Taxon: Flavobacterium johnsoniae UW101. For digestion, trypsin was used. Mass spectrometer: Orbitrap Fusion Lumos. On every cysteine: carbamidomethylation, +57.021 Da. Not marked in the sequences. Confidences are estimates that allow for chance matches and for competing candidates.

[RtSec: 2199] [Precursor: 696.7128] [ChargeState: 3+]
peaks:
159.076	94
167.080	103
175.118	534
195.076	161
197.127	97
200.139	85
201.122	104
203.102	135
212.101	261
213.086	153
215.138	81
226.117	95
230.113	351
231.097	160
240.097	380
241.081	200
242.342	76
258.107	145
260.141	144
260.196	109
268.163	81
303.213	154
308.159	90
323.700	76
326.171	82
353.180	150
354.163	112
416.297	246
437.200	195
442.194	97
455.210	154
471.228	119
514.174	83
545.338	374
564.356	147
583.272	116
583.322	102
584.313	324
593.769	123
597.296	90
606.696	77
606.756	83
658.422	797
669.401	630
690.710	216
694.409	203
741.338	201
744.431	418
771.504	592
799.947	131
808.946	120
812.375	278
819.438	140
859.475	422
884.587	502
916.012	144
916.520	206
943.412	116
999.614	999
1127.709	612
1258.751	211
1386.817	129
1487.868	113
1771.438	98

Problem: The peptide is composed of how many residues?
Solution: 18 residues long.

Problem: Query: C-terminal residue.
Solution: Arginine (R)

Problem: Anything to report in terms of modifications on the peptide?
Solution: No modifications to list.

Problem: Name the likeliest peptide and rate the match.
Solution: QEITETGAMKDLLLELKR
P(correct): 99%
Could also be: n/a

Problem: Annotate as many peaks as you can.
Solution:
ion	m/z
y(8)	999.614
y(5)	658.422
y(9)	1127.709
y(6)	771.504
y(1)	175.118
y(7)	884.587
y(15) 2+	859.475
y(13) 2+	744.431
b(2)-H2O	240.097
y(4)	545.338
a(2)	230.113
b(8)-H2O	812.375
y(3)	416.297
prec-H2O 3+	690.710
y(10)	1258.751
y(16) 2+ isotope	916.520
b(7)-H2O	741.338
b(2)-NH3	241.081
internal TE	231.097
b(4)-NH3	455.210
y(2)	303.213
internal TE-H2O	213.086
b(3)-H2O	353.180
y(9) 2+	564.356
b(2)	258.107
internal MK	260.141
y(16) 2+	916.012
internal TE-CO	203.102
y(14)-H2O 2+	799.947
y(12)	1386.817
b(11)-H2O 2+	593.769
y(14) 2+	808.946
b(5)-H2O	583.272
b(9)-H2O	943.412
b(3)-NH3	354.163
internal IT-H2O	197.127
internal TG	159.076
y(3)-NH3 2+	200.139
internal IT	215.138

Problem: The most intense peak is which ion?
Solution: m/z 999.614 is due to y(8), that is, the last 8 residues (DLLLELKR), charge 1+.

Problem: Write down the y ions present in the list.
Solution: y1, y2, y3, y4, y5, y6, y7, y8, y9, y10, y12, y13, y14, y15 and y16.

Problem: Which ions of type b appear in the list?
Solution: b2.